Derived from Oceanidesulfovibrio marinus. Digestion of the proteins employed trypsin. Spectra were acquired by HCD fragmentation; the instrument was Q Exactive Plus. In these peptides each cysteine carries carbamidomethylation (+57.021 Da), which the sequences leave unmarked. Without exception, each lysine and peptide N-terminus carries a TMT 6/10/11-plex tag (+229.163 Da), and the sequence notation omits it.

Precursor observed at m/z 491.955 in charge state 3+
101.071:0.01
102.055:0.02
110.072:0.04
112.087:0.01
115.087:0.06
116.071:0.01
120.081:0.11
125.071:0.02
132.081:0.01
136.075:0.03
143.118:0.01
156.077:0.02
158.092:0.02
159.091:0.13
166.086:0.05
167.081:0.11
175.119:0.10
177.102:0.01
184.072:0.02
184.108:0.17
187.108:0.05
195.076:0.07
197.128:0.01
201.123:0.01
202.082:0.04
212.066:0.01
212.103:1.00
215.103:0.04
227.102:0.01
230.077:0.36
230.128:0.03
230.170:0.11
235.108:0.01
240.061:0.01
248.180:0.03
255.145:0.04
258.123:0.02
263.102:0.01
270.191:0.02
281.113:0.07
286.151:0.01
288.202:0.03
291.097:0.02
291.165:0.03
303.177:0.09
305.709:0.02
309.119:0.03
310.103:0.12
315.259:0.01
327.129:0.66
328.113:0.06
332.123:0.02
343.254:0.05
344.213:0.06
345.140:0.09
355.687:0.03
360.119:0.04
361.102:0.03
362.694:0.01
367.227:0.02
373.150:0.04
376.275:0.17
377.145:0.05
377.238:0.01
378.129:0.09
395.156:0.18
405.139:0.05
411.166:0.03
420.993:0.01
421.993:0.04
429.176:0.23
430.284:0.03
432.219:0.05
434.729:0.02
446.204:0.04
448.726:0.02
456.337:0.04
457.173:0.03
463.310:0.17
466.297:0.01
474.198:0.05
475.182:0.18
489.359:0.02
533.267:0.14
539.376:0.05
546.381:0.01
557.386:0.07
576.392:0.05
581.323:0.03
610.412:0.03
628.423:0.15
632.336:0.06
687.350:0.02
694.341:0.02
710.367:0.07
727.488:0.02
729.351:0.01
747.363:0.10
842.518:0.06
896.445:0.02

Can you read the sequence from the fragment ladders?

Precursor: m/z 491.955; charge: 3+; neutral mass: 1472.843 Da.

Start at 19.018 (water plus a proton) and follow the y series from the C-terminus:
y1 175.119: +156.101 = R
y2 303.177: +128.058 = Q
y3 432.219: +129.042 = E
y4 533.267: +101.048 = T
y5 632.336: +99.069 = V
y6 747.363: +115.027 = D
Interval from the last y ion to the full peptide (MH+): 726.49 = a gap that this step does not resolve

b fragments, read from the N-terminus, starting with one proton (1.007):
b1 343.254: +342.247 = L/I with the terminal +229.16
b2 456.337: +113.083 = L/I
b3 557.386: +101.049 = T
b4 628.423: +71.037 = A
b5 727.488: +99.065 = V
b6 842.518: +115.030 = D

The matching peptide is LITAVDVTEQR; 1472.840 Da is its calculated mass. The mass differences alone cannot distinguish L from I.

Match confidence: 99%
Assigned peaks: 175.119 y1; 303.177 y2; 432.219 y3; 533.267 y4; 632.336 y5; 747.363 y6; 343.254 b1; 456.337 b2; 557.386 b3; 628.423 b4; 727.488 b5; 842.518 b6; 158.092 y1-NH3; 286.151 y2-NH3; 729.351 y6-H2O; 539.376 b3-H2O; 610.412 b4-H2O; 315.259 a1; 101.071 Imm-Q; 102.055 Imm-E; 112.087 Imm-R-NH3; 230.170 cleaved tag